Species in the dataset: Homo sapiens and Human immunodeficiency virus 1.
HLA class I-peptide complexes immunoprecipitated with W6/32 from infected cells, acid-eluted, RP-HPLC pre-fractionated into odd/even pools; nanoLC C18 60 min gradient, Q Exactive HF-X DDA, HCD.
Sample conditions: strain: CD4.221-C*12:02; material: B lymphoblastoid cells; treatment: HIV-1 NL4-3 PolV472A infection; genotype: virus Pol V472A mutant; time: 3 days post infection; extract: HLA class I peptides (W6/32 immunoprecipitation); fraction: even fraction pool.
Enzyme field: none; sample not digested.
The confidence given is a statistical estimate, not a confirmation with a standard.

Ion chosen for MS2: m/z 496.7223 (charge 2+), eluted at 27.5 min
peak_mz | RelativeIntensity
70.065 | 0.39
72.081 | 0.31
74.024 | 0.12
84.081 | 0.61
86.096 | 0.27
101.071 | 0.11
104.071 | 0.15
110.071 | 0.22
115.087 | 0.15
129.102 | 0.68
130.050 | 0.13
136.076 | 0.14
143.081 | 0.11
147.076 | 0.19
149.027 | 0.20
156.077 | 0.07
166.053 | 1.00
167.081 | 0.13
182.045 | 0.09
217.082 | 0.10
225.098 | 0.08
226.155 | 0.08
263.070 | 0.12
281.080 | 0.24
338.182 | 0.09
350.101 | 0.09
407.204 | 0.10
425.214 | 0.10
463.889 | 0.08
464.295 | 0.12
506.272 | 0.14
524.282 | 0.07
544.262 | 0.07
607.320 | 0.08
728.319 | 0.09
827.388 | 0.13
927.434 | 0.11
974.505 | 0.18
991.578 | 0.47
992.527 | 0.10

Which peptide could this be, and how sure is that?
ISHSVTSDM(+15.99)
Conf.: 99%

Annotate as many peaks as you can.
166.05 y1 | 281.08 y2 | 338.18 b3 | 425.21 b4 | 524.28 b5 | 827.39 b8 | 217.08 y2-CH4SO | 263.07 y2-H2O | 350.10 y3-H2O | 728.32 y7-CH4SO | 407.20 b4-H2O | 506.27 b5-H2O | 607.32 b6-H2O | 72.08 immonium V | 86.10 immonium L/I | 110.07 immonium H

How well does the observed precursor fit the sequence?
With a calculated m/z of 496.7213, the error comes to +2.0 ppm.

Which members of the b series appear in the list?
b3, b4, b5 and b8.

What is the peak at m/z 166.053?
That peak, m/z 166.053, is y1: the last residue (M), charge 1+.

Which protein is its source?
ADP-ribosylation factor GTPase-activating protein 3 (ARFGAP3, Q9NP61, Homo sapiens), residues 316 to 324.